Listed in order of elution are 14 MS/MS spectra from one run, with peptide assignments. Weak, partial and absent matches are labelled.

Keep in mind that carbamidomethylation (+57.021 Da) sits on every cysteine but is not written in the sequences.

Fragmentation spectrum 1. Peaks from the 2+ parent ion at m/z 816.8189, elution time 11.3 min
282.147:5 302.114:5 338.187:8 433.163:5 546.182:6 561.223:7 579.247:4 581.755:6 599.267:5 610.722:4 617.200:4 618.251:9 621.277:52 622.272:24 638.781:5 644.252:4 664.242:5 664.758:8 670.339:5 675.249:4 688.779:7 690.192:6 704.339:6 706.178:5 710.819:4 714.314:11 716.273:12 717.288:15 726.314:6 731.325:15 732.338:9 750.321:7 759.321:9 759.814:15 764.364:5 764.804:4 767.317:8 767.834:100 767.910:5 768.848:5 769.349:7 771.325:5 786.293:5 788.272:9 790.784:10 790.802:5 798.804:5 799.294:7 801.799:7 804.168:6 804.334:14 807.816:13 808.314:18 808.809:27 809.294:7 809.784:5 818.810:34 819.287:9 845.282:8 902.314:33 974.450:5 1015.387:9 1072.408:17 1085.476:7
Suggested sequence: NSGSSQGLGGS[+79.9663]PGSHSH (95%)
Elemental formula: C60H94N23O29P
Theoretical neutral mass: 1631.6325 Da
Annotation: b5 (433.163), b6 (561.223), b7 (618.251), y6 (621.277), y14-H3PO4^2 (638.781), y13^2 (644.252), y16-H3PO4^2 (710.819), b8-NH3 (714.314), y15^2 (716.273), b8 (731.325), y16^2 (759.814), precursor-H3PO4^2 (767.834), b9-NH3 (771.325), y7 (788.272), y9-H3PO4 (804.334), precursor-H2O^2 (807.816), precursor-NH3^2 (808.314), precursor-NH3^2 13C (808.809), y8 (845.282), y9 (902.314), y11-H3PO4 (974.450), y10 (1015.387), y11 (1072.408)

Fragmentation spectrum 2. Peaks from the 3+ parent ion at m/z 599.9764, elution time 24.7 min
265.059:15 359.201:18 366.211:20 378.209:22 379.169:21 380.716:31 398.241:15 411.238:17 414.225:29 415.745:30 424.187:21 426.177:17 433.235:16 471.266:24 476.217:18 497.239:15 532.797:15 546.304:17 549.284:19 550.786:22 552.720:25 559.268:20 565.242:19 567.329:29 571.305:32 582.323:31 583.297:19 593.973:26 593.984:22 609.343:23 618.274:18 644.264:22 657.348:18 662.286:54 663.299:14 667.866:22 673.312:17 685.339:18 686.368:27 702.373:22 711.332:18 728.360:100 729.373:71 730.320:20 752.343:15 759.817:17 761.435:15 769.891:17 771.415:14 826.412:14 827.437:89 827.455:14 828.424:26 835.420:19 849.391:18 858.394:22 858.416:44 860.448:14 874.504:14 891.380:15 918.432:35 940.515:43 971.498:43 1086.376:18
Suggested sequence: KPAS[+79.9663]PTPVIVASHTANK (95%); else KPASPT[+79.9663]PVIVASHTANK (5%)
Positional isomers that this scan does not fully resolve.
Elemental formula: C76H129N22O26P
Theoretical neutral mass: 1796.9186 Da
From protein: Coatomer subunit beta' (COPB2, P35606)
Annotation (first sequence): S[+79.9663]P internal (265.059), b4-H3PO4 (366.211), b8-H3PO4^2 (380.716), y8^2 (414.225), y4 (433.235), precursor-H3PO4^3 (567.329), b11^2 (571.305), precursor-H2O^3 (593.973), b6 (662.286), y13^2 (667.866), y14-H3PO4^2 (702.373), y7-NH3 (711.332), y7 (728.360), b16^2 (826.412), y8 (827.437), y16^2 (835.420), b8 (858.416), y9 (940.515), b9 (971.498)

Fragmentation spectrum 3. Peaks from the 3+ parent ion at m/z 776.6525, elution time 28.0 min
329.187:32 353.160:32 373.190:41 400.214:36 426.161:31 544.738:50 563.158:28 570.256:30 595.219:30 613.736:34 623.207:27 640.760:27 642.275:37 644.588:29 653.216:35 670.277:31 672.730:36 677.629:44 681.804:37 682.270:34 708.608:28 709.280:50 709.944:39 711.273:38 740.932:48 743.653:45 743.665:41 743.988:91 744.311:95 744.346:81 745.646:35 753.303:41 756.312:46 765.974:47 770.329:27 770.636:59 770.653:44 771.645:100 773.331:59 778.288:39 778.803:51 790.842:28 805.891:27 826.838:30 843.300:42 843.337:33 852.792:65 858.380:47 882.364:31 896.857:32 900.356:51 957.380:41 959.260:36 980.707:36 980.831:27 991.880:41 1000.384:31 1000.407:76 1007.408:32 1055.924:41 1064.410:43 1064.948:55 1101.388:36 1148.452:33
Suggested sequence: unknown

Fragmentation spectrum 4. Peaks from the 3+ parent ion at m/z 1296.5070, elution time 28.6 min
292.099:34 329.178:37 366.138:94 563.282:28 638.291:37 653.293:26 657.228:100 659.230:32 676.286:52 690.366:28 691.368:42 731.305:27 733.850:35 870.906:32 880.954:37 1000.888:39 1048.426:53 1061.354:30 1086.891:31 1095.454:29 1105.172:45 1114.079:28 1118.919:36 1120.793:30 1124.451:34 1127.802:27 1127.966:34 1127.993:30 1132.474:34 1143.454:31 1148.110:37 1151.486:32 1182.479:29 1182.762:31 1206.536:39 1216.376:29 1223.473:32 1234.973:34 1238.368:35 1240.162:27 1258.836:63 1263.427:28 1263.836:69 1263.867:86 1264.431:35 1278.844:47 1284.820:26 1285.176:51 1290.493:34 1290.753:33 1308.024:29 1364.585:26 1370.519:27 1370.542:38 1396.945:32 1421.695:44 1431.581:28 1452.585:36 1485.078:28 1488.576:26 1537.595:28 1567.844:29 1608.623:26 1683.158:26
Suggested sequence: GGTMTDLDEQEDESMETTGKDEDENS[+79.9663]TGNKGEQTK with an M+1 precursor (20%); else GGTMTDLDEQEDESMETTGKDEDENSTGNKGEQT[+79.9663]K with an M+1 precursor (10%); else GGTMTDLDEQEDESMETTGKDEDENST[+79.9663]GNKGEQTK with an M+1 precursor (10%)
Positional isomers that this scan does not fully resolve.
Annotation (first sequence): b7 (676.286), y6 (690.366), y6 13C (691.368), y18-NH3^2 (1000.888), b10 (1048.426), y20^2 (1124.451), precursor-NH3^3 (1290.493), b25-H2O^2 (1370.519), b31-NH3^2 (1683.158)

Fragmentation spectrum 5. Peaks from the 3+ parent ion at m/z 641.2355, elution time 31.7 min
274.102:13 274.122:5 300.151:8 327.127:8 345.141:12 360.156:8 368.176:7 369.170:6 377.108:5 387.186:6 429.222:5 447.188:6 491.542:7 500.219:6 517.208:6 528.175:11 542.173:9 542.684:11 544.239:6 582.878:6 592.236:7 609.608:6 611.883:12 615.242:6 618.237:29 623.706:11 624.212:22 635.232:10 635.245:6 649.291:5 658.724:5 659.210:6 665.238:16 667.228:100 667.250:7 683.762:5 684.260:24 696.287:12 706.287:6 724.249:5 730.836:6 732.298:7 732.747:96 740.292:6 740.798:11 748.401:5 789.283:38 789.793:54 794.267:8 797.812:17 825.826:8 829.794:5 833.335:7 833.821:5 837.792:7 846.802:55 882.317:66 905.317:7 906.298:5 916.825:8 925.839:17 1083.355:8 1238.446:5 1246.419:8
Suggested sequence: ASADLMSYCEEHARS[+79.9663]D (99%)
Elemental formula: C73H113N22O33PS2
Theoretical neutral mass: 1920.7019 Da
From protein: Guanine nucleotide-binding protein G(I)/G(S)/G(O) subunit gamma-12 (GNG12, Q9UBI6)
Annotation: SAD internal (274.102), b4-H2O (327.127), b4 (345.141), DLM internal (360.156), SADL internal (387.186), DLMS internal (447.188), y4 (528.175), y8^2 (542.173), y10-H3PO4^2 (618.237), y9^2 (623.706), precursor-H2O^3 (635.232), y10-NH3^2 (658.724), y5 (665.238), y10^2 (667.228), y11-H3PO4^2 (683.762), y11^2 (732.747), y12-H3PO4^2 (740.292), y12^2 (789.283), y13-H3PO4^2 (797.812), y14-H3PO4^2 (833.335), y13-H2O^2 (837.792), y13^2 (846.802), y14^2 (882.317), y7-H2O (905.317), y7-NH3 (906.298), y15-H2O^2 (916.825), y15^2 (925.839), y8 (1083.355), y9 (1246.419)

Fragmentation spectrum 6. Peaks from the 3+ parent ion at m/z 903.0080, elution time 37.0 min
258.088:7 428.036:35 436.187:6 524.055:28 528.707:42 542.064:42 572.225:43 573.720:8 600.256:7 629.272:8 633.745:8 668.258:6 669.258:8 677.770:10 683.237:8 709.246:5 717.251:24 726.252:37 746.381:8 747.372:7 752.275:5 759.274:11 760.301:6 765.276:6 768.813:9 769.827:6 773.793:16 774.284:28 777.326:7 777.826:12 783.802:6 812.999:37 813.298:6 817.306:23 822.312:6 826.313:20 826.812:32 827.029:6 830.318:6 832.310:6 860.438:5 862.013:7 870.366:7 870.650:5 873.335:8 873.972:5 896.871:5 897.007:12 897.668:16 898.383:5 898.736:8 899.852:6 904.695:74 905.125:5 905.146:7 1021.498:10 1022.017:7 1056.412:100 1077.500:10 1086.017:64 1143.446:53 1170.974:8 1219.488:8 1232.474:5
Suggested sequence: PEPPVS[+79.9663]GEM[+15.9949]DDNSLSPEACYECK (90%)
Elemental formula: C107H164N27O47PS3
Theoretical neutral mass: 2706.0173 Da
From protein: Fibrillin-1 (FBN1, P35555)
Annotation: y3 (436.187), y8^2 (528.707), y9^2 (572.225), b6-H2O (669.258), y5 (759.274), y13-H2O^2 (777.826), y6-NH3 (813.298), y6 (830.318), precursor-H3PO4^3 (870.366), b8 (873.335), precursor-H2O^3 (897.007), y8 (1056.412), y9 (1143.446), y21-NH3^2 (1232.474)

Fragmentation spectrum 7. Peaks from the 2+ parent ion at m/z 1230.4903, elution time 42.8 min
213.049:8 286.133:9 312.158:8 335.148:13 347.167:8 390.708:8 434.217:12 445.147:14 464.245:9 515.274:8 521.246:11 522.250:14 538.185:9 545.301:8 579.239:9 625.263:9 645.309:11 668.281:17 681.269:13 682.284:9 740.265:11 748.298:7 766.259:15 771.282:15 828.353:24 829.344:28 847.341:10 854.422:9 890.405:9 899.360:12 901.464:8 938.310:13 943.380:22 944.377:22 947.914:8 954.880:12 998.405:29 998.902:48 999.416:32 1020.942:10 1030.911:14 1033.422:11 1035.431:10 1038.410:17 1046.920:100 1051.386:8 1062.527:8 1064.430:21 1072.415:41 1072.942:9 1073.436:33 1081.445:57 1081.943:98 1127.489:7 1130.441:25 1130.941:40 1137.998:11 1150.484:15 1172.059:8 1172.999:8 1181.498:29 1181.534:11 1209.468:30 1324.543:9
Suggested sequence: SLPS[+79.9663]PTSTDGDIHEDFCSVCR (95%)
Elemental formula: C97H151N28O41PS2
Theoretical neutral mass: 2458.9771 Da
From protein: PHD finger protein 21A (PHF21A, Q96BD5)
Annotation: y2 (335.148), y3 (434.217), b5-H3PO4 (464.245), y4 (521.246), y5 (681.269), y6 (828.353), y14-NH3^2 (847.341), y15^2 (899.360), y7 (943.380), y7 13C (944.377), y17^2 (998.405), y17^2 13C (998.902), y8 (1072.415), y19-H3PO4^2 (1081.445), y19-H3PO4^2 13C (1081.943), y19^2 (1130.441), y19^2 13C (1130.941), y20-H3PO4^2 (1137.998), precursor-H3PO4^2 (1181.498), y9 (1209.468)

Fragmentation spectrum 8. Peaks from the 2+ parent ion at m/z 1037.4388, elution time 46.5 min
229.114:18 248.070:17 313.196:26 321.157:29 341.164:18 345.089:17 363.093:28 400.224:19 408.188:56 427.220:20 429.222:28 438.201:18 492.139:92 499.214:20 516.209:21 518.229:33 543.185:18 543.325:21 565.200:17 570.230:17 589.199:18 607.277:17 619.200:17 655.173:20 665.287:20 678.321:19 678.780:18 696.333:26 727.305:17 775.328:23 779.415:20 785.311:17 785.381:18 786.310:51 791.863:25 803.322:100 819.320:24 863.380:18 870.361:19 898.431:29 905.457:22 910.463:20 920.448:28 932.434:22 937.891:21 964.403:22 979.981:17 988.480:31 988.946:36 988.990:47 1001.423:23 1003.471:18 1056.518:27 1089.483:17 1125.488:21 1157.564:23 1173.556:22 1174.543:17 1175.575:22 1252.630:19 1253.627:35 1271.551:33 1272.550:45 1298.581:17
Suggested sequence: SCDEPLTPPPHS[+79.9663]PTSMLQ (45%); else SCDEPLTPPPHSPTS[+79.9663]MLQ (5%)
Positional isomers that this scan does not fully resolve.
Annotation (first sequence): b2 (248.070), b3-H2O (345.089), b3 (363.093), PPPH internal (429.222), b4 (492.139), b5 (589.199), b11-H2O^2 (607.277), a7 (775.328), b7-H2O (785.311), y14^2 (791.863), b7 (803.322), b17^2 (964.403), y11-H3PO4 (1173.556), y11 (1271.551), y11 13C (1272.550)

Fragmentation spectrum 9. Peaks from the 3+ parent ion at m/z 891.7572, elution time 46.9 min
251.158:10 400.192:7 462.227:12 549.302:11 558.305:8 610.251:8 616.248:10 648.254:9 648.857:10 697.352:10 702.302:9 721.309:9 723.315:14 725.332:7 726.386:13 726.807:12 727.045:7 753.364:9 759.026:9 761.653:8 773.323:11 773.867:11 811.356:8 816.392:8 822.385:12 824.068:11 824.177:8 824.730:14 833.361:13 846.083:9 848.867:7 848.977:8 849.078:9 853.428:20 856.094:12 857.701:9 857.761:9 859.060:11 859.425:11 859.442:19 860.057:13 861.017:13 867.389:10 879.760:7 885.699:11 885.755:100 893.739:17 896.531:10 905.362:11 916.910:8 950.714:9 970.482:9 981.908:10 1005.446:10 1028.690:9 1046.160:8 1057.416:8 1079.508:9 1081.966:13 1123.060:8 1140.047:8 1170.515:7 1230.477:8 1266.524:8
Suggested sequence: EPTAPLSHSASSDPADRLS[+79.9663]PFLAAR (55%)
Annotation: y12^2 (697.352), y23^3 (816.392), precursor-H2O^3 (885.755), b22-NH3^2 (1170.515)

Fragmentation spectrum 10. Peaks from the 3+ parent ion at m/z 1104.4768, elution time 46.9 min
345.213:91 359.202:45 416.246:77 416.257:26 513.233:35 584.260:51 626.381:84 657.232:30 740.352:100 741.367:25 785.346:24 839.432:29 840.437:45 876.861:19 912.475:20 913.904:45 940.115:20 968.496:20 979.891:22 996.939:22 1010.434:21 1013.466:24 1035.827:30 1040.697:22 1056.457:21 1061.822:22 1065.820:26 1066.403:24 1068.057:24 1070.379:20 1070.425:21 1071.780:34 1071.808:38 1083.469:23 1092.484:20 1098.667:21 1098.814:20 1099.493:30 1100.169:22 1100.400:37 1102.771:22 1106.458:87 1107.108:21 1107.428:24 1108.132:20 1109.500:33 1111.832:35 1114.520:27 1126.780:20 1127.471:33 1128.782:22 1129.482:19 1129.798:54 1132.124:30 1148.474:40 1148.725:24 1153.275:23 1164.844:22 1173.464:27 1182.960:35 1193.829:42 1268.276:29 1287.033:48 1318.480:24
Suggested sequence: AENPTAGVVQEEEEDNLEY[+79.9663]DSDGNPIAPTK (45%); else AENPTAGVVQEEEEDNLEYDS[+79.9663]DGNPIAPTK (45%)
Positional isomers that this scan does not fully resolve.
From protein: ATP-dependent RNA helicase DDX42 (DDX42, Q86XP3)
Annotation (first sequence): y3 (345.213), y4 (416.246), b5 (513.233), b6 (584.260), y6 (626.381), b8 (740.352), b9 (839.432), y9 (912.475), precursor-H3PO4^3 (1071.808), precursor-NH3^3 (1098.814), y11 (1114.520)

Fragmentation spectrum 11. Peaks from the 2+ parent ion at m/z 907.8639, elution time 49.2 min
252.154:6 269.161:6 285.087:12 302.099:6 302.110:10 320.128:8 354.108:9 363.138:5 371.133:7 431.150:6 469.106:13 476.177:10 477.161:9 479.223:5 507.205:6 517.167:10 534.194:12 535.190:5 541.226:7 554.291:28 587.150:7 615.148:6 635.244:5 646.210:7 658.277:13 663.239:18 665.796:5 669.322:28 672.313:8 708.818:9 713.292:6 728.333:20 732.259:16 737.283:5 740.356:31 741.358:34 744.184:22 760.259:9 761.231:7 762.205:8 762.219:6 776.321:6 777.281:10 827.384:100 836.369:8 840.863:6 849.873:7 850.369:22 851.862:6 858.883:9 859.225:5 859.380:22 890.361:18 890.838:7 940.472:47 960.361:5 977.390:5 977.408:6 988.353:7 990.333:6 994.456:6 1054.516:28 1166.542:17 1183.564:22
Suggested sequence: WDS[+79.9663]YENLSADGEVLH (99%)
Elemental formula: C76H108N19O31P
Theoretical neutral mass: 1813.7196 Da
From protein: Tensin-3 (TNS3, Q68CZ2)
Annotation: y2 (269.161), DGE internal (302.099), b2 (302.110), b3-H3PO4 (371.133), b3 (469.106), b4-H3PO4 (534.194), y5 (554.291), b5-H3PO4 (663.239), y6 (669.322), y7 (740.356), b5 (761.231), b6-H3PO4 (777.281), y8 (827.384), precursor-H3PO4^2 (858.883), b7-H3PO4 (890.361), y9 (940.472), b8-H3PO4 (977.408), b7 (988.353), y10 (1054.516), y11-NH3 (1166.542), y11 (1183.564)

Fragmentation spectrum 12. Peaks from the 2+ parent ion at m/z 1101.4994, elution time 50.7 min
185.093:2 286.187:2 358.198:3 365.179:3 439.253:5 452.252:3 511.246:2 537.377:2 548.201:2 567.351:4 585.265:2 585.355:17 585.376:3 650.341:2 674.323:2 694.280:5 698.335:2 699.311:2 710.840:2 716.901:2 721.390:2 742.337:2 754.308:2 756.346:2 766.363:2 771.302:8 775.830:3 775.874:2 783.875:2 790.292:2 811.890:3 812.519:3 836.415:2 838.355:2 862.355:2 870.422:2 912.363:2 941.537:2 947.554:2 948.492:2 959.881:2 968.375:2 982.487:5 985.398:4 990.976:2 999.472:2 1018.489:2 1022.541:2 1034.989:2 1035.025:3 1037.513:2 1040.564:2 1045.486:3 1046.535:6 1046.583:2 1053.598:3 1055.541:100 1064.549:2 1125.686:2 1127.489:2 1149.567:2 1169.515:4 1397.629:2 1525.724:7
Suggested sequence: GPLPSPTAGLEESSGQGPSS[+79.9663]PVA (50%); else GPLPSPTAGLEESSGQGPS[+79.9663]SPVA (10%)
Positional isomers that this scan does not fully resolve.
Annotation (first sequence): b5 (452.252), b7 (650.341), y7 (694.280), b8 (721.390), b12 (1149.567)

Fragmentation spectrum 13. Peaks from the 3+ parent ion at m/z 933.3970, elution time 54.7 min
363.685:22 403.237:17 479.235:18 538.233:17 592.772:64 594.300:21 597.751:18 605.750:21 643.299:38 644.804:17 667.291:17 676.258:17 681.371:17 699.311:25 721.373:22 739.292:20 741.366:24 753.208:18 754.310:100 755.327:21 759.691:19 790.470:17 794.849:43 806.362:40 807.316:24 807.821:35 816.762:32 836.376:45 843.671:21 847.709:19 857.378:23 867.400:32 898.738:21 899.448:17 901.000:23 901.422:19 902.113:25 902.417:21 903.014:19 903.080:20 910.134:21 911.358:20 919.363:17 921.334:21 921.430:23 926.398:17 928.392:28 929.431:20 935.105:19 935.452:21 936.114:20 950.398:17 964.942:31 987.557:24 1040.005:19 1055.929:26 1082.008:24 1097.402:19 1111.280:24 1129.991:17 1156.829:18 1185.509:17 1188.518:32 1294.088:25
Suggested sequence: M[+15.9949]SSAIS[+79.9663]PTPEISSETPGYIYSSNFH (30%); else M[+15.9949]SSAISPT[+79.9663]PEISSETPGYIYSSNFH (5%)
Positional isomers that this scan does not fully resolve.
Annotation (first sequence): y10^2 (592.772), y11^2 (643.299), y12-NH3^2 (699.311), y6 (754.310), y14^2 (794.849), y7 (867.400), b10 (1097.402)

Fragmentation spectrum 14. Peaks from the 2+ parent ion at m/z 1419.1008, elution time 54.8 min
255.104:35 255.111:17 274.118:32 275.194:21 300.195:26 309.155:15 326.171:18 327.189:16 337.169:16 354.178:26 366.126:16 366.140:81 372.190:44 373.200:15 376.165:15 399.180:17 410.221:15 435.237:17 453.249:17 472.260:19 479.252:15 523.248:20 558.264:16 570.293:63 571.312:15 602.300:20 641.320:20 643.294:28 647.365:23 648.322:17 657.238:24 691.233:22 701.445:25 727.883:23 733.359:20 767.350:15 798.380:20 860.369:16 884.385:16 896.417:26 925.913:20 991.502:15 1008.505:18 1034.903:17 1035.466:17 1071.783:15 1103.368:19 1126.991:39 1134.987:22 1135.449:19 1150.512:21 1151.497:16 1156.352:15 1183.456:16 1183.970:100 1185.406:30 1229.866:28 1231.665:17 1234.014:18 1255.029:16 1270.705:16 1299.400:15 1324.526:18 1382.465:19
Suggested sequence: GNTVVPES[+79.9663]EISN[+0.9840]SYEDQSSYFFEK (30%); else GNTVVPESEISNS[+79.9663]YEDQSSYFFEK with an M+1 precursor (20%); else GNTVVPESEIS[+79.9663]NSYEDQSSYFFEK with an M+1 precursor (10%); else GNTVVPES[+79.9663]EISNSYEDQSSYFFEK with an M+1 precursor (5%)
Annotation (first sequence): b3-H2O (255.111), TVV internal (300.195), VPE internal (326.171), b4-H2O (354.178), b4 (372.190), b5-H2O (453.249), y4 (570.293), y5 (733.359), b10-H3PO4 (1008.505), y19-H3PO4^2 (1134.987), y18^2 (1135.449), y9 (1150.512), y19^2 (1183.970)

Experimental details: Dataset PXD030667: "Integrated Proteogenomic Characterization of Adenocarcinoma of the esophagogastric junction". Species of origin: Homo sapiens. Digestion protease: trypsin. MS/MS acquired on autoflex.